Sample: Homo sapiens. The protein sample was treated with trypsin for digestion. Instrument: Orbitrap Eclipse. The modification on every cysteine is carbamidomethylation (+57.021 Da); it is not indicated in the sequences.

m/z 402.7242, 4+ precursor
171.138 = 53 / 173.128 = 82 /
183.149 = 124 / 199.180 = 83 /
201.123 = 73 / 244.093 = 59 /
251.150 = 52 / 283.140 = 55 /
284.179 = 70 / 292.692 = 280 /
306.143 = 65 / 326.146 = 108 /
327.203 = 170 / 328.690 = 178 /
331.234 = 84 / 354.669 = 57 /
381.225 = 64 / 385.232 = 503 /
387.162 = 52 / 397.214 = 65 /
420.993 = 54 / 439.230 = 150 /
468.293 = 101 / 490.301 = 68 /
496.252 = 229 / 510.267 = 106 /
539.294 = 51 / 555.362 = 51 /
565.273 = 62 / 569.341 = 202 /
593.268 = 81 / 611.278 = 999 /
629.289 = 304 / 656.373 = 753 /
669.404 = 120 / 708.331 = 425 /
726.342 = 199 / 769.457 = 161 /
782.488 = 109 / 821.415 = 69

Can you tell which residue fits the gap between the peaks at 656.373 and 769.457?
They sit 113.084 apart, and that matches leucine or isoleucine (L/I) (residue mass 113.084).

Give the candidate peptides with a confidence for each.
ELRDDPIISTHLAK (0.99)

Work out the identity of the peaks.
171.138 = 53 [?] / 173.128 = 82 [?] /
183.149 = 124 [?] / 199.180 = 83 [?] /
201.123 = 73 [y2-NH3] / 244.093 = 59 [?] /
251.150 = 52 [internal HL] / 283.140 = 55 [?] /
284.179 = 70 [?] / 292.692 = 280 [?] /
306.143 = 65 [b5-H2O 2+] / 326.146 = 108 [internal STH] /
327.203 = 170 [y9 3+] / 328.690 = 178 [y6 2+] /
331.234 = 84 [y3] / 354.669 = 57 [b6-H2O 2+] /
381.225 = 64 [b3-H2O] / 385.232 = 503 [y7 2+] /
387.162 = 52 [internal RDD] / 397.214 = 65 [?] /
420.993 = 54 [?] / 439.230 = 150 [internal ISTH] /
468.293 = 101 [y4] / 490.301 = 68 [y9 2+] /
496.252 = 229 [b4-H2O] / 510.267 = 106 [?] /
539.294 = 51 [?] / 555.362 = 51 [?] /
565.273 = 62 [?] / 569.341 = 202 [y5] /
593.268 = 81 [?] / 611.278 = 999 [b5-H2O] /
629.289 = 304 [b5] / 656.373 = 753 [y6] /
669.404 = 120 [?] / 708.331 = 425 [b6-H2O] /
726.342 = 199 [b6] / 769.457 = 161 [y7] /
782.488 = 109 [?] / 821.415 = 69 [b7-H2O]

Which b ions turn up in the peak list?
b5 and b6.

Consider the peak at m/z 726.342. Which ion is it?
The ion b6 gives the peak at m/z 726.342; it corresponds to the first 6 residues (ELRDDP), charge 1+.